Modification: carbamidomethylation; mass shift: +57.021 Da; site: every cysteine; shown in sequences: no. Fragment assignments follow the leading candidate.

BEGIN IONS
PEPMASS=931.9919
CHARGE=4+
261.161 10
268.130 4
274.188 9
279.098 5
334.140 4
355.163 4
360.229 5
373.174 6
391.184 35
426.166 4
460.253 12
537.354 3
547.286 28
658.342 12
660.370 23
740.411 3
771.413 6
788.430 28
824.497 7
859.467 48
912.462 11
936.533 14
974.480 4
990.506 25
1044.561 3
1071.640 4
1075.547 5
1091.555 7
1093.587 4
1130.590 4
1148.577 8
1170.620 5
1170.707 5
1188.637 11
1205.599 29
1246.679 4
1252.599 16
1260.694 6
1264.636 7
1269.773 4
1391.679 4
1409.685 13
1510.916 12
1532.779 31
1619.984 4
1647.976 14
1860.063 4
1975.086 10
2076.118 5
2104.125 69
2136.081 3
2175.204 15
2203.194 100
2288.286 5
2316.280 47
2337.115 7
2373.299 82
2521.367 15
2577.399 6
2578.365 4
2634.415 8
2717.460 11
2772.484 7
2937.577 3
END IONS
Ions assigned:
ion	m/z
y2	274.188
internal-SGEV	373.174
y4	460.253
b5	537.354
y5	547.286
y6	660.370
y7	788.430
b17++	824.497
y8	859.467
y9	990.506
b11	1071.640
y10	1091.555
b22-NH3++	1093.587
y11	1148.577
b12	1170.707
y12	1205.599
b25++	1260.694
b13	1269.773
y14-H2O	1391.679
y14	1409.685
b16	1510.916
a17	1619.984
b17	1647.976
b19	1860.063
b20	1975.086
b21	2104.125
a22	2175.204
b22	2203.194
a23	2288.286
b23	2316.280
b24	2373.299
b26	2577.399
b27	2634.415
b28-H2O	2717.460
Interpretation: LPAVRPPSGPVVVVAAHPDDEVLGFGGTMAQLSGEVR
Confidence: 0.99
Other contenders: none
Modifications: none; Chemical formula: C165H266N46O50S; Calculated monoisotopic mass: 3723.9407 Da; Precursor mass error: -0.6 ppm; Matched intensity: 72%; Bonds covered: 22 of 36; Protein match: 1D-myo-inositol 2-acetamido-2-deoxy-alpha-D-glucopyranoside deacetylase (mshB1, A0ABY3YSR4); Measured neutral mass: 3723.938 Da

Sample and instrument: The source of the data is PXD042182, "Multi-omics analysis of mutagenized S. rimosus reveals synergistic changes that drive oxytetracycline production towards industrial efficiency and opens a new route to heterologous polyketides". Derived from Streptomyces rimosus subsp. rimosus. Digestion was done with trypsin. Acquisition instrument: Q Exactive HF. Fragment m/z values are singly charged equivalents where a charge could be assigned, and as recorded otherwise.